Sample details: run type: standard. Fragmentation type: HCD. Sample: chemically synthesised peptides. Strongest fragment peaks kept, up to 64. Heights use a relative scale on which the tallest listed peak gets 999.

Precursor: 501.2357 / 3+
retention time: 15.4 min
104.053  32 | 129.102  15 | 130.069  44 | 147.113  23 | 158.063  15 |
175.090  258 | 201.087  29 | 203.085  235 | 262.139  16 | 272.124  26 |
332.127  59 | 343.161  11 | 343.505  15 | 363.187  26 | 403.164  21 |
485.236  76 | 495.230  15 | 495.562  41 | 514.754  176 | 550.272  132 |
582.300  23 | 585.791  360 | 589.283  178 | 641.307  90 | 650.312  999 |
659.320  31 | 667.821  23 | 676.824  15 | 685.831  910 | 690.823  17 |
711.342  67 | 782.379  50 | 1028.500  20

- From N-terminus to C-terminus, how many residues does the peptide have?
  A total of 14 residues.

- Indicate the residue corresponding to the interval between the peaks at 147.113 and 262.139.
  Between the peaks lies a gap of 115.026, matching aspartate (D), for which the residue mass is 115.027.

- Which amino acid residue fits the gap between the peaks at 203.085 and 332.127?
  For a gap of 129.042, the match is glutamate (E), with residue mass 129.043.

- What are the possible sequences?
  MAEAAPARDPETDK
P(correct): 99%
Other candidates: none

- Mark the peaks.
  immonium M	104.053
y1-H2O	129.102
y1	147.113
a2	175.090
internal AE	201.087
b2	203.085
y2	262.139
internal AEA	272.124
b3	332.127
internal AEAA	343.161
y3	363.187
b4	403.164
p-H2O+++	495.230
p-NH3+++	495.562
y9++	514.754
y10++	550.272
y11++	585.791
y5	589.283
y12-H2O++	641.307
y12++	650.312
y13-H2O++	676.824
y13++	685.831
y9	1028.500